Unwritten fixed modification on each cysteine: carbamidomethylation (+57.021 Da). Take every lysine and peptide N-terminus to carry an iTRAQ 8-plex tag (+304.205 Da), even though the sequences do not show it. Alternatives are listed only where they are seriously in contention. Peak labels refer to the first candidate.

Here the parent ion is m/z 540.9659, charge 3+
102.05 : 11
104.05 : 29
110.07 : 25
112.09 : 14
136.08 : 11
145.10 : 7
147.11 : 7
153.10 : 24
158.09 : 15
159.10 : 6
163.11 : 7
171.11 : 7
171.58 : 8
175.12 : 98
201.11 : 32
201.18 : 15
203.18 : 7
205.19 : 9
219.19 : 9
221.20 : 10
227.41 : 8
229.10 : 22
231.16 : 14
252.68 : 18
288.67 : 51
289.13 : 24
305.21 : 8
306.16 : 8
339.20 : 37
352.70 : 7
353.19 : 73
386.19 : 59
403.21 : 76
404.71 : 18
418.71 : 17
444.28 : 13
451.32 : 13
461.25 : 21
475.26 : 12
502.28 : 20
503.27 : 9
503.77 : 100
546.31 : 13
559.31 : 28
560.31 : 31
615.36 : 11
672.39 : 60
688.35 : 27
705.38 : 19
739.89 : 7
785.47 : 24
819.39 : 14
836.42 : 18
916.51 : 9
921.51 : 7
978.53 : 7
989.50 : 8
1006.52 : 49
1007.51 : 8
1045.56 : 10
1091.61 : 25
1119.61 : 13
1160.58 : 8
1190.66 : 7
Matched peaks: y1 = 175.12, y2 = 306.16, y3 = 403.21, y4 = 502.28, y5 = 615.36, y6 = 672.39, y7 = 785.47, y8 = 916.51, y9 = 1045.56, y10 = 1160.58, b1^2+ = 231.16, b2^2+ = 288.67, b3 = 705.38, b3^2+ = 353.19, b4 = 836.42, b4^2+ = 418.71, b5^2+ = 475.26, b6 = 1006.52, b6^2+ = 503.77, b7 = 1119.61, b7^2+ = 560.31, y1-NH3 = 158.09, y2-NH3 = 289.13, y3-NH3 = 386.19, b2-NH3 = 559.31, b3-NH3 = 688.35, b4-NH3 = 819.39, b6-NH3 = 989.50, a6 = 978.53, a7 = 1091.61, int. LG = 171.11, int. PM-CO = 201.11, int. PM = 229.10, imm E = 102.05, imm M = 104.05, imm R-NH3 = 112.09, intact tag = 305.21
Interpretation: RDEMLGLVPMR
Estimated confidence: 99%
PTMs: only the fixed ones; Monoisotopic mass: 1619.8794 Da; Precursor mass error: -2.2 ppm; Backbone bonds with an ion: 10 of 10; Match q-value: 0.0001; Precursor neutral mass: 1619.876 Da; Order not shown by the fragments: none

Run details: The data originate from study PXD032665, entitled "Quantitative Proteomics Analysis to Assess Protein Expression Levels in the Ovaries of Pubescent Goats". Sample origin: Capra hircus. The sample: strain: Anhui white goat; material: ovary; itraq mix: prepubertal and pubertal ovaries. Enzyme used for proteolysis: trypsin. The instrument used was Q Exactive HF.